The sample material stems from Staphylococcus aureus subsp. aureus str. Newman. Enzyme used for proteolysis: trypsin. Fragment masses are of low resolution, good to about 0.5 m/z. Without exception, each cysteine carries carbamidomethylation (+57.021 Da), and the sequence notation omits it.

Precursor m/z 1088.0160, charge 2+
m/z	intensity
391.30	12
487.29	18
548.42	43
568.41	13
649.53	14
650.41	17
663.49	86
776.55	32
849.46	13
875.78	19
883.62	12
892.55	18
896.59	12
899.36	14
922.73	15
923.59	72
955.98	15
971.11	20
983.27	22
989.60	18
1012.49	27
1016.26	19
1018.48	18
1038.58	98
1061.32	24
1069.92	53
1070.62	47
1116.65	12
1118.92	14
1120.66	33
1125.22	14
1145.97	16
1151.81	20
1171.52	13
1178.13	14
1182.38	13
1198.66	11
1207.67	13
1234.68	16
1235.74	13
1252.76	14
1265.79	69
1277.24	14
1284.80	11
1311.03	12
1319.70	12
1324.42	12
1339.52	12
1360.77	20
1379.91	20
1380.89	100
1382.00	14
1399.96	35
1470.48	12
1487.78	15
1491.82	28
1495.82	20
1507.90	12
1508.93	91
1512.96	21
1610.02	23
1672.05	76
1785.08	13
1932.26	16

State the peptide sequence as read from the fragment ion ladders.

Precursor (2+) at m/z 1088.0160: neutral mass 2174.017 Da.

y ladder as read from the C-terminus, with water plus a proton (19.018) as the base:
y 548.42: +529.40 = a gap (residues unknown)
y 663.49: +115.07 = D
y 776.55: +113.06 = L/I
y 923.59: +147.04 = F
y 1038.58: +114.99 = D
y 1151.81: +113.23 = L/I
y 1265.79: +113.98 = N
y 1380.89: +115.10 = D
y 1508.93: +128.04 = K/Q
y 1672.05: +163.12 = Y
y 1785.08: +113.03 = L/I
y 1932.26: +147.18 = F
From: last y ion; to: whole peptide (MH+); difference: 242.76 = a gap consistent with D + K/Q, or E + N, or G + W, or R + S

b ladder, read from the N-terminal end, beginning with a proton (1.007):
b 391.30: +390.29 = a gap (residues unknown)
b 1252.76: +861.46 = a gap (residues unknown)
b 1399.96: +147.20 = F
b 1512.96: +113.00 = L/I

Combined: [242.76 Da]FLY(K/Q)DNLDFLD[529.40 Da]. These steps give only the mass of each gap. L is written for L/I.

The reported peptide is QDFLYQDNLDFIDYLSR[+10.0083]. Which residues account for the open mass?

Gap 242.76 -> QD (243.086)
Gap 529.40 -> YLSR[+10.0083] (529.289)
The whole peptide comes to 2174.020 Da, against 2174.017 measured.

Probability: 0.99
Peaks accounted for:
391.30  b3
487.29  b4-NH3
548.42  y4
649.53  b5-H2O
650.41  b5-NH3
663.49  y5
776.55  y6
892.55  b7-H2O
923.59  y7
1038.58  y8
1120.66  b9-NH3
1151.81  y9
1234.68  b10-H2O
1252.76  b10
1265.79  y10
1380.89  y11
1382.00  y11 isotope
1399.96  b11
1491.82  y12-NH3
1495.82  b12-NH3
1508.93  y12
1512.96  b12
1610.02  b13-H2O
1672.05  y13
1785.08  y14
1932.26  y15